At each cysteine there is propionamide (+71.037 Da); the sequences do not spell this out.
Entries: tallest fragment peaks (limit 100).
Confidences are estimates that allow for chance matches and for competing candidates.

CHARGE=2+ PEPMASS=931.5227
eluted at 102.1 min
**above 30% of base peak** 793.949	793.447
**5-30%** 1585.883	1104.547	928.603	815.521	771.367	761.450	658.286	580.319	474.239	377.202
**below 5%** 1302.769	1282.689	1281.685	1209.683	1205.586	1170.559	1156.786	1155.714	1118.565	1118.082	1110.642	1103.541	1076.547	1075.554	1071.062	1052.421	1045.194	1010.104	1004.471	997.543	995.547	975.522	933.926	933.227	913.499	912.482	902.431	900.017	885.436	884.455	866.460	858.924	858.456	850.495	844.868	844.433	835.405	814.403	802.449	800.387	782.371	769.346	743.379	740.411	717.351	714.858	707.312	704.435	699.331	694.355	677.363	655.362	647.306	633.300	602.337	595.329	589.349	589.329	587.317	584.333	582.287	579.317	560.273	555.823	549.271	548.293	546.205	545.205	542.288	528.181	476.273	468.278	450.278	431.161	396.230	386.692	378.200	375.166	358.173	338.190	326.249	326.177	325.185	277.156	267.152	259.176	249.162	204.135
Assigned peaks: 377.20: y3 +TEK, 476.27: y4 +V, 589.35: y5 +L, 815.52: y7 +LL, 928.60: y8 +I, 1155.71: y10 +NL, 1302.77: y11 +M[+15.9949], 1585.88: y14 +PDA, 793.45: y14^2, 277.16: b2 +YI, 560.27: b5 +PDA, 707.31: b6 +M[+15.9949], 761.45: y14-CH4SO^2, 1209.68: b11-CH4SO, 249.16: a2, 431.16: internal PDAM[+15.9949], 545.21: internal PDAM[+15.9949]N, 658.29: internal PDAM[+15.9949]NL, 793.95: y14^2 13C
Peptide: YIPDAM[+15.9949]NLILLLVTEK, probability 0.99
Modified residues: oxidation on M6 | Elemental formula: C86H144N18O25S | Precursor error: +2.0 ppm | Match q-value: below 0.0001 | From protein: Leucine-rich PPR motif-containing protein, mitochondrial (LRPPRC, P42704) | Residues: 334-349 | Neutral mass: 1861.031 Da | Order not shown by the fragments: Y1-I2, P3-A5, N7-L8, T14-K16

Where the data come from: The material is from Homo sapiens. Sample conditions: material: cerebral cortex; clinical group: chronic traumatic encephalopathy; extract: sarkosyl-insoluble fraction. The protein sample was treated with trypsin for digestion. The instrument in this experiment was timsTOF Pro.